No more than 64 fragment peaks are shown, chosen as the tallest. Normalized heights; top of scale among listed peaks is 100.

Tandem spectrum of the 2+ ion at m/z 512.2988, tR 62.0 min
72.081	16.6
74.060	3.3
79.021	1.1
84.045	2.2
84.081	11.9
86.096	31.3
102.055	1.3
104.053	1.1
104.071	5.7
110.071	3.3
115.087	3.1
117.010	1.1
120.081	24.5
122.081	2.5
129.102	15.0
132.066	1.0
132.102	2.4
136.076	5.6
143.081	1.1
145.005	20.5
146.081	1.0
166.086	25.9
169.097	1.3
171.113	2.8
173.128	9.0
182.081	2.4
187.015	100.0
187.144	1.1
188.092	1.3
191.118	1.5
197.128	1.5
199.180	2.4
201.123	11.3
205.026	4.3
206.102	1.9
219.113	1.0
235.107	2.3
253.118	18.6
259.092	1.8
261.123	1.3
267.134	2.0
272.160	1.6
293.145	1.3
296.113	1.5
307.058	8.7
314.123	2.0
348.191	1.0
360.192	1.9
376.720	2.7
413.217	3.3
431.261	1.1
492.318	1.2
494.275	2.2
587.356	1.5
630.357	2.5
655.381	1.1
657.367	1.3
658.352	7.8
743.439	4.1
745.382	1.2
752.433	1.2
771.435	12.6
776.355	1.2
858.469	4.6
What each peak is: 166.086 (y1 +F), 492.318 (y4 +VKV), 655.381 (y5 +Y), 752.433 (y6 +P), 376.720 (y6^2), 201.123 (b2 +SL), 272.160 (b3 +A), 173.128 (a2), 360.192 (internal PYV), 587.356 (internal PYVKV), 72.081 (Imm-V), 84.081 (Imm-K-NH3), 86.096 (Imm-L/I), 120.081 (Imm-F), 136.076 (Imm-Y)
First choice: SLAPYVKVF
Posterior probability: 0.98
PTMs: none
Monoisotopic mass: 1022.5801 Da
Precursor mass error: +2.9 ppm
Bonds covered: 5 of 8
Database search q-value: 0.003
Precursor neutral mass: 1022.583 Da
Residues whose order the peaks leave open: S1-L2, V6-V8

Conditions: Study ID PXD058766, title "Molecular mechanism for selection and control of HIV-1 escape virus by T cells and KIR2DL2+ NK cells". Species listed for the study: Homo sapiens and Human immunodeficiency virus 1. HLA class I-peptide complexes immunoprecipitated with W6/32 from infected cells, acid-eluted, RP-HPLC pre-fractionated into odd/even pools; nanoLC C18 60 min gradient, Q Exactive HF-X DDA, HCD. The sample: strain: CD4.221-C*12:02; material: B lymphoblastoid cells; treatment: HIV-1 NL4-3 PolV472A infection; genotype: virus Pol V472A mutant; time: 3 days post infection; extract: HLA class I peptides (W6/32 immunoprecipitation); fraction: odd fraction pool. The peptides were measured without protease digestion.